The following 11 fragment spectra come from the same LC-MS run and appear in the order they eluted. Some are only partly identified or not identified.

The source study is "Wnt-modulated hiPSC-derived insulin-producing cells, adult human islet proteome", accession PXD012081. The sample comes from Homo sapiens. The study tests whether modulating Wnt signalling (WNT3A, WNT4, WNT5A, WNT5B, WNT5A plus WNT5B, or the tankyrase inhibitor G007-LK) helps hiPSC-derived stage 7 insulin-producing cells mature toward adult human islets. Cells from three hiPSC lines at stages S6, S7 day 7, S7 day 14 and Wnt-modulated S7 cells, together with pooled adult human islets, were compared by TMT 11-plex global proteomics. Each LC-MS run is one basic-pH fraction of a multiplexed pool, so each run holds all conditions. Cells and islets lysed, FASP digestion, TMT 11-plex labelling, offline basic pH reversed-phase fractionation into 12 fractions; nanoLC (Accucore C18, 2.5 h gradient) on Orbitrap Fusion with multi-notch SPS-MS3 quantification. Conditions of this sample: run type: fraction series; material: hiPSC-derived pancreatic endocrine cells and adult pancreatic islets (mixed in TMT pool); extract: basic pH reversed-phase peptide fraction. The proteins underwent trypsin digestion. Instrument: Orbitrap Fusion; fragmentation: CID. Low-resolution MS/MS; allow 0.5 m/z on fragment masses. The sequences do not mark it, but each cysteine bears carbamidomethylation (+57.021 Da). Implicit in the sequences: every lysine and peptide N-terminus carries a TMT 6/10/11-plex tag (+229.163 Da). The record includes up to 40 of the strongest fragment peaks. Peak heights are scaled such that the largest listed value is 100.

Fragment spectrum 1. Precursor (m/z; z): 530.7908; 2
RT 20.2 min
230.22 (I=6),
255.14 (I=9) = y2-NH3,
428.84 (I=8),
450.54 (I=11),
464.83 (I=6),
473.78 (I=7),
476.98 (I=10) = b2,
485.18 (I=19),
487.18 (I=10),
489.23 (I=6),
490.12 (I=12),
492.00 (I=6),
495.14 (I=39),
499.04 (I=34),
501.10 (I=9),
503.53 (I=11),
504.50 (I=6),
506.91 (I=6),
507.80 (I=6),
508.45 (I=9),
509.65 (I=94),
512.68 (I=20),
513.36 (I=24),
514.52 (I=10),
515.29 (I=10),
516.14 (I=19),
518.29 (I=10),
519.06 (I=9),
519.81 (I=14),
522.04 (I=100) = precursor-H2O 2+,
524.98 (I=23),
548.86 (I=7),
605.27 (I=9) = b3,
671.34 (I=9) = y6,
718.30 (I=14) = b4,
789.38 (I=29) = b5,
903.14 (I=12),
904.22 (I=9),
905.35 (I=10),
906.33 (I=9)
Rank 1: CSQLAPR (confidence 0.80)
Neutral mass: 1059.567 Da

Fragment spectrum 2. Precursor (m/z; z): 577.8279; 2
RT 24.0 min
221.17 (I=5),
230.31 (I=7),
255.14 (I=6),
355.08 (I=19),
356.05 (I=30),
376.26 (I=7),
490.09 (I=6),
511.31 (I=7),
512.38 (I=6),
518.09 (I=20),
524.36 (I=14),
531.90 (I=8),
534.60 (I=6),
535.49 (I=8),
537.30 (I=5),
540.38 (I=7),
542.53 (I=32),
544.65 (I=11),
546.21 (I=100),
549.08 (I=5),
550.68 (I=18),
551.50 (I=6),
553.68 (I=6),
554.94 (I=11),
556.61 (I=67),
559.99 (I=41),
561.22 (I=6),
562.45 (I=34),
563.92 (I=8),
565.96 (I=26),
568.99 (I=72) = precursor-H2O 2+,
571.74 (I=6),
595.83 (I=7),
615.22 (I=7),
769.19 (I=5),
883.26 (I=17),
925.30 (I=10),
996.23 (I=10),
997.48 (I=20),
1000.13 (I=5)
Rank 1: VGAAVSEHR (confidence 0.40); PNVSAANPR (confidence 0.15)
Neutral mass: 1153.641 Da

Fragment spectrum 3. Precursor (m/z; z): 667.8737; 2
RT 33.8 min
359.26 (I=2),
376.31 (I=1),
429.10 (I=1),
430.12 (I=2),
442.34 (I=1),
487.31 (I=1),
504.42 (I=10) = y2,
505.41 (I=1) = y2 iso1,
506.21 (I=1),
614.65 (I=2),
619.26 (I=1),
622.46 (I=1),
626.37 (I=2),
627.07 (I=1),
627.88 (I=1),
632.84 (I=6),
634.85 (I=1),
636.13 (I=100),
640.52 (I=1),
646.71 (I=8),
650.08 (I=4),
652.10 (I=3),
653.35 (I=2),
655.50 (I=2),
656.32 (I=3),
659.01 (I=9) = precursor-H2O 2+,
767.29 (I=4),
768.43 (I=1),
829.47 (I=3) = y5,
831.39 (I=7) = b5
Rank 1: EM[Oxidation]PIDQK (confidence 0.90)
Elemental formula: C52[13C]8H101N11[15N]2O18S
Mass error: +0.8 ppm
Share of listed intensity explained: 16%
Cleavages seen: 2 of 6
Neutral mass: 1333.733 Da

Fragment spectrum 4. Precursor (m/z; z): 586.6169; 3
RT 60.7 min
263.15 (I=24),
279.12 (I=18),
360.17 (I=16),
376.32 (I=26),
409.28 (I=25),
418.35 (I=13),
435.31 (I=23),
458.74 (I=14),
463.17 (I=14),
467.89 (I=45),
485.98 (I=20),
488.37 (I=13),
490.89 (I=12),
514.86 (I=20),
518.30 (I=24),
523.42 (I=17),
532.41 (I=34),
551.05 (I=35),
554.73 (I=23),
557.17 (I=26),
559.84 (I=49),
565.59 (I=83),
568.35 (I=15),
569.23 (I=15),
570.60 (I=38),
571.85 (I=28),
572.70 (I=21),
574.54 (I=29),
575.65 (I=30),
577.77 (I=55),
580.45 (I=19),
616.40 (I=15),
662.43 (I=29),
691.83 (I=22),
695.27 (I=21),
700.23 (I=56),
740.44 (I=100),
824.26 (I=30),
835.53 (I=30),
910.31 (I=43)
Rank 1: no reliable match
Neutral mass: 1756.829 Da

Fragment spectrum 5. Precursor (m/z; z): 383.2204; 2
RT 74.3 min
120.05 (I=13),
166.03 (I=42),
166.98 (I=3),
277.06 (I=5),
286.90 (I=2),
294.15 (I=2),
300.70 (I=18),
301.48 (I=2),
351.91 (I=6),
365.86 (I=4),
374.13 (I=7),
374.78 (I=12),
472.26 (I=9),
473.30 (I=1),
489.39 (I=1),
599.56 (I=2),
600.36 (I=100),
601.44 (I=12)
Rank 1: none found
Neutral mass: 764.426 Da

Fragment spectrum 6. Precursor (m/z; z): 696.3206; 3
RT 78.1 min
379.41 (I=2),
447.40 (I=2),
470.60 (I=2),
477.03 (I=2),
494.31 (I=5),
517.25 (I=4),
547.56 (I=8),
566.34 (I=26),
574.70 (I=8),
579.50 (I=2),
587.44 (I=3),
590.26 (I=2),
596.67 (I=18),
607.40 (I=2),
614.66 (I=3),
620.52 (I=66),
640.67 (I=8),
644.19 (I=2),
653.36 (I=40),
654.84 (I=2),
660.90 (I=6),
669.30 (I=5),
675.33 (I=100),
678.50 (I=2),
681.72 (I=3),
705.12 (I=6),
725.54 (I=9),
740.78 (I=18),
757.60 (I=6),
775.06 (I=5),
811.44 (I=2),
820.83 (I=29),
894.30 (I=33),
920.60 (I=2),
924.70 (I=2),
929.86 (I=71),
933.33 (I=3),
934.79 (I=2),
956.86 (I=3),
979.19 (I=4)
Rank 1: no confident match
Neutral mass: 2085.940 Da

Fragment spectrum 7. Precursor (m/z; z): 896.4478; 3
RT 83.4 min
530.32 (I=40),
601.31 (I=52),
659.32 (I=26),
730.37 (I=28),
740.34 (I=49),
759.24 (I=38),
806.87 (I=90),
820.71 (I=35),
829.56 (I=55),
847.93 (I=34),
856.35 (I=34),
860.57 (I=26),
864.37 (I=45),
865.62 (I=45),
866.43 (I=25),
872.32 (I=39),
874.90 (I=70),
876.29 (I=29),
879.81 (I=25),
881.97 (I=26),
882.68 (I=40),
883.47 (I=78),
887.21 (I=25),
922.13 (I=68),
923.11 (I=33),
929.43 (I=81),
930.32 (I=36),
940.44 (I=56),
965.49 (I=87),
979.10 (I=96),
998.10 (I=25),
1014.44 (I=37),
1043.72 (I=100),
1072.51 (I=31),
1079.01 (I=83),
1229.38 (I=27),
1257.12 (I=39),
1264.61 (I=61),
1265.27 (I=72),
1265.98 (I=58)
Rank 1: no peptide assigned
Neutral mass: 2686.322 Da

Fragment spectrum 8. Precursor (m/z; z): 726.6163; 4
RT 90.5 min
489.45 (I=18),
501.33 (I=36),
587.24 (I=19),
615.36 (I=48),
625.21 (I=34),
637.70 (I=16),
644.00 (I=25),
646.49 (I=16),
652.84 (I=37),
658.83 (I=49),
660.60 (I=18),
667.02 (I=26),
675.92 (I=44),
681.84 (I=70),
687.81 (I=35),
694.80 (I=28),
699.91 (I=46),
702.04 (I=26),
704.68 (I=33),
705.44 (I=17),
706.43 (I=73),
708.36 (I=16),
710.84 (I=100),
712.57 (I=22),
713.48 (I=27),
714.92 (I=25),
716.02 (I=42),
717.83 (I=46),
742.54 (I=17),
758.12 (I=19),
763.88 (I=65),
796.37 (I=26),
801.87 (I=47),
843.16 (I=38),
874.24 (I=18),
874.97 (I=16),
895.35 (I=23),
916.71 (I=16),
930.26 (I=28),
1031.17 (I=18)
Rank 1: unknown
Neutral mass: 2902.436 Da

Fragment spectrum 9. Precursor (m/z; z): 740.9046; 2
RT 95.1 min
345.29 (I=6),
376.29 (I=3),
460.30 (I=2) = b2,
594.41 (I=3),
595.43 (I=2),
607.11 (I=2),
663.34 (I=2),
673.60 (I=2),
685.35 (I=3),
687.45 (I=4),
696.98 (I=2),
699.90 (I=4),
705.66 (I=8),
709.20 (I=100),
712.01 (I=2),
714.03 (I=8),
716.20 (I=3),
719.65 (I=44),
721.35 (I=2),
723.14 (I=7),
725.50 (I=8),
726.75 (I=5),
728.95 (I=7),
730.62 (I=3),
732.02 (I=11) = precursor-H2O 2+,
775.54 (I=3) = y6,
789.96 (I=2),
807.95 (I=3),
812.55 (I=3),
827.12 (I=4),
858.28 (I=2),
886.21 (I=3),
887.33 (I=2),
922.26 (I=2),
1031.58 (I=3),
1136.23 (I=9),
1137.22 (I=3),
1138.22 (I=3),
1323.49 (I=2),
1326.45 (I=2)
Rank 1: TEVM[Oxidation]LLNPYR (confidence 0.35)
Neutral mass: 1479.795 Da

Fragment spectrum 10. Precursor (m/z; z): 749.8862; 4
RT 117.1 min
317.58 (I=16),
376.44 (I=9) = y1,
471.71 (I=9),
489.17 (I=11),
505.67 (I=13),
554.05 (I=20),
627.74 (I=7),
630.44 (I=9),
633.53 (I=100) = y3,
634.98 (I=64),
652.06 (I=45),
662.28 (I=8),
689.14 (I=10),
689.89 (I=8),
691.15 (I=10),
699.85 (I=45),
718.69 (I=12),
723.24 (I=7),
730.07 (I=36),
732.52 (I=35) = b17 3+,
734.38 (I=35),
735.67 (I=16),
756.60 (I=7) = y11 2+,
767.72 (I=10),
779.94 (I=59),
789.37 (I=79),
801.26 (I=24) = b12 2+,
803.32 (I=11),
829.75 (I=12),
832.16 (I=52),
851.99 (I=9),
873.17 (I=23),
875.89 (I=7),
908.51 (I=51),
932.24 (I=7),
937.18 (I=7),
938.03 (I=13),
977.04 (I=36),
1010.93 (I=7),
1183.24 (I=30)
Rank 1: DM[Oxidation]NETLPGERPDTIHLEGLPCK (confidence 0.25)
Neutral mass: 2995.516 Da

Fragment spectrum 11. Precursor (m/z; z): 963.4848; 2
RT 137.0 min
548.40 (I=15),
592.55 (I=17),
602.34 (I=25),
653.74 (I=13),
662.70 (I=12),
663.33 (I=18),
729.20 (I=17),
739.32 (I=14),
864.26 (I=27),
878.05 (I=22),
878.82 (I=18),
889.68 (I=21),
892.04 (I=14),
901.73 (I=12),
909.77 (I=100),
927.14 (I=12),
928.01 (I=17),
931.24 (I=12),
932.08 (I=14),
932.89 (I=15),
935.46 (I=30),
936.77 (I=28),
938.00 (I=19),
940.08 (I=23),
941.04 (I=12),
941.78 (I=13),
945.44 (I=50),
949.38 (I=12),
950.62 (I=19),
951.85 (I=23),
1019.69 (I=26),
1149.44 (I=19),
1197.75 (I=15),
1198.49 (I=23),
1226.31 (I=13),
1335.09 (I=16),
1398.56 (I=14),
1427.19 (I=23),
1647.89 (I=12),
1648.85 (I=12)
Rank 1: unassigned
Neutral mass: 1924.955 Da